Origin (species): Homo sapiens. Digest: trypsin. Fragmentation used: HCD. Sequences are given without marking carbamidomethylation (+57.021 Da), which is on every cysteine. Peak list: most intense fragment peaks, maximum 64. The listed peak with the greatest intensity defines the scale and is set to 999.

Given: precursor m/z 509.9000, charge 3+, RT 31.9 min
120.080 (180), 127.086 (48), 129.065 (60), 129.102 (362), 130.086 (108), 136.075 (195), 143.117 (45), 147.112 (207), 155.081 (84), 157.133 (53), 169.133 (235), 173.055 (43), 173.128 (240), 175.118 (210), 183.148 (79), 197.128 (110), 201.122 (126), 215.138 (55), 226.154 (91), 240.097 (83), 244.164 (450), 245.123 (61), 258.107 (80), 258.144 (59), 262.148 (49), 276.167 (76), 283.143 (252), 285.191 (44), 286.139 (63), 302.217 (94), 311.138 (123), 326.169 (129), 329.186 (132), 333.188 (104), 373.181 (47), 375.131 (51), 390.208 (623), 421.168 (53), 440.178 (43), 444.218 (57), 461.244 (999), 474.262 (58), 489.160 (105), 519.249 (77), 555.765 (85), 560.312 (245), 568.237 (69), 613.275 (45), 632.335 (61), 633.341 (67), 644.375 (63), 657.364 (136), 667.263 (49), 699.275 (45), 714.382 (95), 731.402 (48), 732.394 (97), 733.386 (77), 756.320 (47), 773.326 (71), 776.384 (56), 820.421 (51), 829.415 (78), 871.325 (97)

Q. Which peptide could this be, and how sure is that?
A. FYEQMN(deam)GPVAGASR - 99%

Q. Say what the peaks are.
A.
m/z 120.080: imm(F)
m/z 127.086: int(GP-28)
m/z 129.065: int(AG)
m/z 136.075: imm(Y)
m/z 155.081: int(GP)
m/z 169.133: int(PV-28)
m/z 173.055: int(N(deam)G)
m/z 175.118: y1
m/z 197.128: int(PV)
m/z 240.097: int(EQ-18)
m/z 245.123: y2-17
m/z 258.107: int(EQ)
m/z 262.148: y2
m/z 283.143: a2
m/z 311.138: b2
m/z 329.186: y7^2+
m/z 333.188: y3
m/z 373.181: y4-17
m/z 375.131: int(QMN(deam))
m/z 390.208: y4
m/z 421.168: int(YEQ)
m/z 440.178: b3
m/z 444.218: y5-17
m/z 461.244: y5
m/z 560.312: y6
m/z 568.237: b4
m/z 657.364: y7
m/z 699.275: b5
m/z 714.382: y8
m/z 829.415: y9
m/z 871.325: b7

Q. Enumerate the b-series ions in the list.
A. b2, b3, b4, b5 and b7.

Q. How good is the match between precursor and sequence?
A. Referenced to the computed m/z of 509.9014, the error is -2.8 ppm.

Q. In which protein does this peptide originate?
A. Elongation factor 1-delta (EEF1D, P29692), residues 25 to 38.